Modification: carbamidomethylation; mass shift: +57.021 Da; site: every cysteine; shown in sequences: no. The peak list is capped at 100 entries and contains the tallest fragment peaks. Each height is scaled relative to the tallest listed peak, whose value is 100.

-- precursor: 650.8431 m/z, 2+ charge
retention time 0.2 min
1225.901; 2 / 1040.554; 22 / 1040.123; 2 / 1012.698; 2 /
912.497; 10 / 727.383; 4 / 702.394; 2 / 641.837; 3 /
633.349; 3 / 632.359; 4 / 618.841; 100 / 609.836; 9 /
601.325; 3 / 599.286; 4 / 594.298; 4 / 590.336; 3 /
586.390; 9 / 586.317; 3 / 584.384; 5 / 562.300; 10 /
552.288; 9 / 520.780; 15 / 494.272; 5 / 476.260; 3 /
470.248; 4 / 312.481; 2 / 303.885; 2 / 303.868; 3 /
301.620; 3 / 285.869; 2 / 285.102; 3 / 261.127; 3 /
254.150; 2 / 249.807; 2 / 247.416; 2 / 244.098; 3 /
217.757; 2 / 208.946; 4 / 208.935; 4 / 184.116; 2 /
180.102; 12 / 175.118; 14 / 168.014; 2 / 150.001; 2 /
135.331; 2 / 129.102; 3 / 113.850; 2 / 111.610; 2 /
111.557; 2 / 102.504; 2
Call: LM[Oxidation]GAGKKEHTGR
How sure: 99%
Modifications: oxidation on M2; Calculated monoisotopic mass: 1299.6718 Da; Mass error: -0.1 ppm; Species: Homo sapiens; Order not fixed by the main ion series: G3-A4, G5-K6, H9-G11
Matched peaks: 618.841 is parent-CH4SO++, 1040.554 is y10, 520.780 is y10++, 175.118 is y1, 912.497 is y8, 562.300 is y11-CH4SO++, 727.383 is y6, 599.286 is y5, 470.248 is y4, 594.298 is y11++, 261.127 is b2, 641.837 is parent-H2O++, 702.394 is b7, 254.150 is b3-CH4SO

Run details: Species of origin: Homo sapiens. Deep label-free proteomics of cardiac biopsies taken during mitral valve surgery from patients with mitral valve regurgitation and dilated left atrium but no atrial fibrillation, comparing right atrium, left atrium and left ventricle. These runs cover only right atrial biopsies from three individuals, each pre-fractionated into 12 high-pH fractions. Sample conditions: material: right atrium biopsy; clinical group: mitral valve regurgitation; fraction: 12. Digestion: trypsin. Fragmentation by HCD; spectra measured on Q Exactive.